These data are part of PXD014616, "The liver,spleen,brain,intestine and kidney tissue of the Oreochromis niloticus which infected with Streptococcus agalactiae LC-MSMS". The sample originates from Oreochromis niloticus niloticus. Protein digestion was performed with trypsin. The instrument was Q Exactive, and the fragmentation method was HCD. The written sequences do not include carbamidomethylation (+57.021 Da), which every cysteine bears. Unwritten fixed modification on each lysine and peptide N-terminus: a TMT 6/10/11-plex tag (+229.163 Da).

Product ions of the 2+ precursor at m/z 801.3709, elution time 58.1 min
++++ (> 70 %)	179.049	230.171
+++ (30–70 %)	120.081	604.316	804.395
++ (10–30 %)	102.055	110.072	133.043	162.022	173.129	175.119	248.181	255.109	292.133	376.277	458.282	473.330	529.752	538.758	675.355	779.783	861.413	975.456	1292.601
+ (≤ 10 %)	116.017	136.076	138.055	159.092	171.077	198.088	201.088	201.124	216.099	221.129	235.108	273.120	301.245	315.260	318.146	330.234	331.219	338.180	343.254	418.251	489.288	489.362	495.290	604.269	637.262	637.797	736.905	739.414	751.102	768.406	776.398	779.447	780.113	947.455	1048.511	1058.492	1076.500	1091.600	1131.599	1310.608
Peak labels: y1 179.049, y2 292.133, b1 331.219, b2 418.251, b3 489.288, b4 604.316, b5 675.355, b6 804.395, b7 861.413, b8 975.456, b9 1076.500, b11 1310.608, b9-18 1058.492, b11-18 1292.601, a6 776.398, a9 1048.511, SI-28 internal 173.129, NT-18 internal 198.088, AE internal 201.088, SI internal 201.124, NT internal 216.099, FS internal 235.108, GNT-18 internal 255.109, GNT internal 273.120, E immonium 102.055, F immonium 120.081, C(cam) immonium 133.043, tag ion 230.171
Sequences that fit:
#1 TSADAEGNTFSIC [0.99]
PTMs: only the fixed ones
Molecular formula: C63[13C]4H105N16[15N]O26S
Bond coverage: 11 of 12
Protein: Profilin (pfn1, A0A669DI28)
Residues: 92-104
Organism: Oreochromis niloticus
Precursor neutral mass: 1600.727 Da
Residues the ladder does not order: F10-S11